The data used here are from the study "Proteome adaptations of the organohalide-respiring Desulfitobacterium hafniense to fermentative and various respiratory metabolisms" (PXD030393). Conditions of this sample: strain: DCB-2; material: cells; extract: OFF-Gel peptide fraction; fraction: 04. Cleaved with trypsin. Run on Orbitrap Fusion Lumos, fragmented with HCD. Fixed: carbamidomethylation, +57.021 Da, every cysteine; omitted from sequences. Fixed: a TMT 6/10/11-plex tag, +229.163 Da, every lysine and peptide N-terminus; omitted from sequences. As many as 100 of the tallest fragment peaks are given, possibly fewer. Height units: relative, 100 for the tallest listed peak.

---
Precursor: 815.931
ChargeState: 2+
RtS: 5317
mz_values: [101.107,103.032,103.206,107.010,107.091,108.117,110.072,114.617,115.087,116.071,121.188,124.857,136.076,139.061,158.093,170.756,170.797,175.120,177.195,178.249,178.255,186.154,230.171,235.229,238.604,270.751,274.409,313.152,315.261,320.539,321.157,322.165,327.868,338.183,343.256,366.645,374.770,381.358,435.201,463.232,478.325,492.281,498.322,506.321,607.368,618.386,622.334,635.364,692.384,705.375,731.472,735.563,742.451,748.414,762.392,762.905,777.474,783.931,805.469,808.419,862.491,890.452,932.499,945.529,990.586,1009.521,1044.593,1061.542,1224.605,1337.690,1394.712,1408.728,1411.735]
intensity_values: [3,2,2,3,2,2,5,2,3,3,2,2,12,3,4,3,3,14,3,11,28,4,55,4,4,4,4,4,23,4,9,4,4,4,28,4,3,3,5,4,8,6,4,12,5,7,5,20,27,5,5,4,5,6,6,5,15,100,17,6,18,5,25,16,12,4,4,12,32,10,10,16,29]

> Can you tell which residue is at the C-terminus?
Arginine, i.e. R.

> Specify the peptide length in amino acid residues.
Peptide length = 12 residues.

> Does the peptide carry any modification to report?
Yes. Present: deamidation on Q3 and oxidation on M7.

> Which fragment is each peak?
- 175.120: y1
- 338.183: y2
- 622.334: y5
- 343.256: b1
- 506.321: b2
- 635.364: b3
- 692.384: b4
- 805.469: b5
- 862.491: b6
- 1009.521: b7
- 158.093: y1-NH3
- 321.157: y2-NH3
- 435.201: y3-NH3
- 705.375: y6-CH4SO
- 762.392: y7-CH4SO
- 932.499: y9-CH4SO
- 1061.542: y10-CH4SO
- 1224.605: y11-CH4SO
- 945.529: b7-CH4SO
- 1044.593: b8-CH4SO
- 315.261: a1
- 478.325: a2
- 607.368: a3
- 777.474: a5
- 783.931: prec-CH4SO(2+)
- 136.076: Y immonium
- 230.171: cleaved tag

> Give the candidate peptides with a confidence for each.
LYQ[Deamidated]GIGM[Oxidation]VANYR
Match probability: 0.99
Other candidates: -

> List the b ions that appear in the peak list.
b1, b2, b3, b4, b5, b6 and b7.

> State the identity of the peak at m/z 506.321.
m/z 506.321 = b2; the first 2 residues (LY), charge 1+.

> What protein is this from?
Peptidoglycan-binding LysM (Dhaf_2242, B8FSR2), residues 141 to 152.